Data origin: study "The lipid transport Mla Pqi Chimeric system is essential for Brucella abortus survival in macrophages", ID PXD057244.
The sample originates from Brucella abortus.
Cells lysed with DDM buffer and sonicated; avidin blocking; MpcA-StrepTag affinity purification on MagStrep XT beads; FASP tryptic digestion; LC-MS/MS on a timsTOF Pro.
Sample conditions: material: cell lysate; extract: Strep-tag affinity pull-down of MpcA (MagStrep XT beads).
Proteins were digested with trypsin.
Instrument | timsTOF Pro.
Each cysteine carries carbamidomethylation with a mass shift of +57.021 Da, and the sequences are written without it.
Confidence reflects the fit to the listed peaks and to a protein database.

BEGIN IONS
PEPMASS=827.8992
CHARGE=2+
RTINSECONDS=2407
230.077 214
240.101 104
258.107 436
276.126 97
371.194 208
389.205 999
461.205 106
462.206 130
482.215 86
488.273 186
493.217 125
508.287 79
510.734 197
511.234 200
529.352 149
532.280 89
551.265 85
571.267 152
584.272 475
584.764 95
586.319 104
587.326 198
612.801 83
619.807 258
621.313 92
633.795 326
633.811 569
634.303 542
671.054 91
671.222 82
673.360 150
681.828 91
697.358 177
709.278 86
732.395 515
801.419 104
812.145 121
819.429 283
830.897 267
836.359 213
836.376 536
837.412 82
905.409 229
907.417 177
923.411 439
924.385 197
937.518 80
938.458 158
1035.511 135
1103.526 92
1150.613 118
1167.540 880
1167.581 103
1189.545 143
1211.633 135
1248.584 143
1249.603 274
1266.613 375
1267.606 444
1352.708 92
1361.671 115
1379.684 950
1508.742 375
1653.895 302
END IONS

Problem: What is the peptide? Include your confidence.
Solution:
1. DNVDKYTSPFVLEQ: 99%

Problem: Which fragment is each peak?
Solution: 230.08 b2, 258.11 y2-H2O, 371.19 y3-H2O, 389.21 y3, 462.21 b8^2, 488.27 y4, 510.73 b9^2, 511.23 b9^2 iso1, 584.27 b10^2, 633.81 b11^2, 681.83 b12-NH3^2, 732.40 y6, 801.42 y7-H2O, 819.43 y7, 836.38 b7, 905.41 b8-H2O, 923.41 b8, 1167.54 b10, 1211.63 y10, 1248.58 b11-H2O, 1266.61 b11, 1267.61 b11 iso1, 1361.67 b12-H2O, 1379.68 b12, 1508.74 b13

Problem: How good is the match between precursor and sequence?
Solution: With a calculated m/z of 827.9016, the error comes to -2.9 ppm.

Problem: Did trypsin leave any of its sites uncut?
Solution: 1, namely after K5.

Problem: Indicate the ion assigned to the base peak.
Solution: Ion y3 is the peak at m/z 389.205: the last 3 residues (LEQ), charge 1+.

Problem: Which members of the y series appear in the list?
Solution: y3, y4, y6, y7 and y10.